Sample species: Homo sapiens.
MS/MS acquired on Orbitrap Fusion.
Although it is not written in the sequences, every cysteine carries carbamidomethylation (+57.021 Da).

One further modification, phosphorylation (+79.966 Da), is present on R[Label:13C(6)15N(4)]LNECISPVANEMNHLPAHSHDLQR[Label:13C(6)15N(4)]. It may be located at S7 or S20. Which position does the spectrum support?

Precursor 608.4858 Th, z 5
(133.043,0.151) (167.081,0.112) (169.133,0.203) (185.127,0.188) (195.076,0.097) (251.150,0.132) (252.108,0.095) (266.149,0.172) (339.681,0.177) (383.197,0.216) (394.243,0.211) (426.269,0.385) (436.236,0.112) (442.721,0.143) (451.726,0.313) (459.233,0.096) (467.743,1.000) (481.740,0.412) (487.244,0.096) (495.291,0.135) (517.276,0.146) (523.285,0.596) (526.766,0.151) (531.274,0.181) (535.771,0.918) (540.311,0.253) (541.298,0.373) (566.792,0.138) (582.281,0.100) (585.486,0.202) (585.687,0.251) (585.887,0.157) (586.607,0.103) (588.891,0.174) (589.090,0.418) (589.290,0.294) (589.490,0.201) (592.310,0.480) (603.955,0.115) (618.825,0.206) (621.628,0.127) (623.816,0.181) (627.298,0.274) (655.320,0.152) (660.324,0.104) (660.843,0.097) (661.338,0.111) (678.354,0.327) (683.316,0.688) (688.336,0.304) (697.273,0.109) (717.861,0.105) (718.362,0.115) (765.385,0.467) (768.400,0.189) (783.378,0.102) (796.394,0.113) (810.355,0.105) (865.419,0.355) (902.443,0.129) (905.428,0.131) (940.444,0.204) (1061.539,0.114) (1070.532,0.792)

It is on S7, making the peptide R[Label:13C(6)15N(4)]LNECIS[Phospho]PVANEMNHLPAHSHDLQR[Label:13C(6)15N(4)]. The evidence from y9(2+) at 535.771, y10(2+) at 592.310 and y9 at 1070.532 fits S7 and not S20.

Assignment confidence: 0.99
Peak annotations:
imm(C(cam))	133.043
y1	185.127
internal-HL	251.150
internal-NH	252.108
y5(2+)	339.681
y6(2+)	383.197
b3	394.243
y3	426.269
y7-H2O(2+)	442.721
y7(2+)	451.726
b8-H3PO4(2+)	481.740
y8(2+)	487.244
a4	495.291
b4	523.285
y9-H2O(2+)	526.766
b9-H3PO4(2+)	531.274
y9(2+)	535.771
y4	541.298
b10-H3PO4(2+)	566.792
prec-H3PO4(5+)	588.891
prec-H3PO4(5+) iso1	589.090
prec-H3PO4(5+) iso2	589.290
prec-H3PO4(5+) iso3	589.490
y10(2+)	592.310
b11-H3PO4(2+)	623.816
y16(3+)	627.298
a5	655.320
y17(3+)	660.324
y11(2+)	660.843
y11(2+) iso1	661.338
y5	678.354
b5	683.316
b12-H3PO4(2+)	688.336
y12(2+)	717.861
y12(2+) iso1	718.362
y6	765.385
a6	768.400
y13(2+)	783.378
b6	796.394
b7-H3PO4	865.419
y7	902.443
y16(2+)	940.444
b9-H3PO4	1061.539
y9	1070.532